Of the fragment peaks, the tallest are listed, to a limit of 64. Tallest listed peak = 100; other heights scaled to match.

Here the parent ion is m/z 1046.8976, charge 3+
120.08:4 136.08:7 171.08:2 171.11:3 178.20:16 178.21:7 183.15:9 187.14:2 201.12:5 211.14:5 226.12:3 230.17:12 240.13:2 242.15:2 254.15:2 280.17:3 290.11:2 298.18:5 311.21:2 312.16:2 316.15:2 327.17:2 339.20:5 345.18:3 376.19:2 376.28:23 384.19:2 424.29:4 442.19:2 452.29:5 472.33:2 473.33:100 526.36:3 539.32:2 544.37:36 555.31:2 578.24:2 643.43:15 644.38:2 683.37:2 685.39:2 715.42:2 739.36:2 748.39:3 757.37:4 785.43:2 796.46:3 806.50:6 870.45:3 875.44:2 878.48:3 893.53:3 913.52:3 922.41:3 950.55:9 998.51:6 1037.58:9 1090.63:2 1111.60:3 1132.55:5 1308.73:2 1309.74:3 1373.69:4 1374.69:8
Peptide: LGAPISSGLSDLFDLTSGVGTLSGSYVAPK[TMT6plex]
Probability correct: 99%
Monoisotopic mass: 3137.6699 Da | Precursor error: +0.3 ppm | Explained intensity: 77% | Cleavages seen: 19 of 29 | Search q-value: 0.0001 | Protein: AP-1 complex subunit beta-1 (Ap1b1, O35643) | Location: 688-717 | Observed mass: 3137.671 Da
Peak assignments:
imm F 120.08
imm Y 136.08
b2 171.11
PI-CO internal 183.15
IS internal 201.12
PI internal 211.14
GAP internal 226.12
cleaved tag 230.17
b3 242.15
PIS-H2O internal 280.17
PIS internal 298.18
a4 311.21
LSD internal 316.15
b4 339.20
ISSG internal 345.18
DLF internal 376.19
y1 376.28
a5 424.29
b5 452.29
y2 473.33
y3-H2O 526.36
b6 539.32
y3 544.37
PISSGL internal 555.31
y4 643.43
b8 683.37
b9 796.46
y5 806.50
y6 893.53
y7 950.55
b11 998.51
y8 1037.58
b12 1111.60
y11 1308.73
b14 1373.69

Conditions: The sample was sourced from Mus musculus. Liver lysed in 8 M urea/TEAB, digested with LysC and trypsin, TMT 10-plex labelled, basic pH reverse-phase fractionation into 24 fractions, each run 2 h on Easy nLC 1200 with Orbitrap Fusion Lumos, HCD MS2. Sample details: run type: fraction series; material: liver; genotype: Hlcs floxed; time: 24 h fasted; tmt mix: eGFP-injected control and iCre-injected Hlcs liver knockout; fraction: 11. Proteolytic enzyme: trypsin. Instrument: Orbitrap Fusion Lumos, HCD.